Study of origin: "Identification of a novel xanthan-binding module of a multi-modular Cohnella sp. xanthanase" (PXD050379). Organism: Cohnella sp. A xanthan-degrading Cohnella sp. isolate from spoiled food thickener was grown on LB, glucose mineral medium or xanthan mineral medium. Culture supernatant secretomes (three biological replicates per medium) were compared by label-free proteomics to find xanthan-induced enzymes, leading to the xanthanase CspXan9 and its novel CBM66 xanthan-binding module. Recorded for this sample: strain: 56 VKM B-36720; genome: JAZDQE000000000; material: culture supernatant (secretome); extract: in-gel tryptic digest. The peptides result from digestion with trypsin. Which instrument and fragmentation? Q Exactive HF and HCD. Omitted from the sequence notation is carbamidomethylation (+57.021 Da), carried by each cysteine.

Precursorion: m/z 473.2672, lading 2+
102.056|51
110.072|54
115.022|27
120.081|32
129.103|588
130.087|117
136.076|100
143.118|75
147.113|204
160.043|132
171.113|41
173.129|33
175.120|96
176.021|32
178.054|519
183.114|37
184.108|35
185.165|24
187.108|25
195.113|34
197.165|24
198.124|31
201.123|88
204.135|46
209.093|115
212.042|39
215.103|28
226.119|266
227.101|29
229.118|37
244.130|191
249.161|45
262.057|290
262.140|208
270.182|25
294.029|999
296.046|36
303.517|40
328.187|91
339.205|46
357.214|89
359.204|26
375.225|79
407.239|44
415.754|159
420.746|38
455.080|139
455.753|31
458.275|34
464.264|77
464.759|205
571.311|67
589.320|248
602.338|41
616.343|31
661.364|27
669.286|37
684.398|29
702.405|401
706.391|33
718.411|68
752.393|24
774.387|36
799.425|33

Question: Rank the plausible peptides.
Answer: DKIDVIDK - secure, 98%

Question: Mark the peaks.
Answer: 129.103 = y1-H2O, 702.405 = y6, 226.119 = b2-H2O, 589.320 = y5, 262.140 = y2, 464.759 = precursor-NH3^2, 147.113 = y1, 244.130 = b2, 415.754 = y7^2, 130.087 = y1-NH3, 328.187 = int(IDV), 357.214 = b3, 375.225 = y3, 464.264 = precursor-H2O^2, 571.311 = b5, 339.205 = b3-H2O, 407.239 = y7-NH3^2, 799.425 = b7, 684.398 = b6, 227.101 = b2-NH3